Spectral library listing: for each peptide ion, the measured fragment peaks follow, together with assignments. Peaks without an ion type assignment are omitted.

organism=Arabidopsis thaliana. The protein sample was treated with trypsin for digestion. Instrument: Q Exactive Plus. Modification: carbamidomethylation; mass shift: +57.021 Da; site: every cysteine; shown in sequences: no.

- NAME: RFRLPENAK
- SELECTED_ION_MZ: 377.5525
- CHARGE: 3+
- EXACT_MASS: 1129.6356
Mass	RA	assignment
102.055	36	E immonium
112.086	52	R-17 immonium
120.080	129	F immonium
129.103	1000	y1-18
130.086	702	y1-17
147.112	515	y1
199.108	35	internal PE-28
200.138	40	y2-18
201.122	58	y2-17
218.150	93	y2
227.102	45	internal PE
230.642	99	b3^2
287.183	56	b4^2
304.175	20	b2
315.162	19	y3-17
332.190	52	y3
341.143	71	internal PEN
391.719	18	b6-17^2
392.219	18	b6-17^2 M+1
400.232	307	b6^2
412.181	16	internal PENA
443.254	332	b3-17
448.737	71	b7-17^2
457.252	687	b7^2
483.764	17	b8-18^2
484.258	102	b8-17^2
487.776	18	y8^2
492.769	146	b8^2
556.338	183	b4-17
558.281	122	y5
782.417	54	b6-17
Estimated probability: 99%

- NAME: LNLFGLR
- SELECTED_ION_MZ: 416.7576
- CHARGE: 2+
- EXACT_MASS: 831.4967
Mass	RA	assignment
112.088	48	R-17 immonium
120.080	355	F immonium
143.118	79	internal GL-28
158.092	100	y1-17
171.112	46	internal GL
175.119	722	y1
200.138	237	a2
211.106	280	b2-17
228.135	903	b2
233.165	45	internal LF-28
261.158	49	internal LF
271.174	22	y2-17
288.202	59	y2
318.182	43	internal LFG
328.195	57	y3-17
345.226	658	y3
431.267	16	internal LFGL
475.268	106	y4-17
492.294	1000	y4
588.353	17	y5-17
605.378	860	y5
702.394	109	y6-17
719.421	460	y6
Estimated probability: 98%

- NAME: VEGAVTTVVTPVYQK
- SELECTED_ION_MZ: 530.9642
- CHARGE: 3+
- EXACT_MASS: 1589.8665
Mass	RA	assignment
101.072	176	Q immonium
102.055	245	E immonium
129.102	956	y1-18
130.086	267	y1-17
136.075	764	Y immonium
147.113	441	y1
201.124	964	a2
228.133	174	internal GAV
229.116	350	b2
258.144	237	a3
275.171	191	y2
286.141	269	b3
317.680	208	y5^2
329.182	143	a4
357.175	237	b4
360.191	148	internal PVY
391.197	109	internal VYQ
438.238	506	y3
456.246	191	b5
537.310	144	y4
539.287	123	b6-18
617.321	230	y5-17
634.348	1000	y5
640.332	282	b7-18
644.366	100	y12-18^2
658.349	126	b7
735.398	514	y6
739.393	145	b8-18
834.468	374	y7
Estimated probability: 99%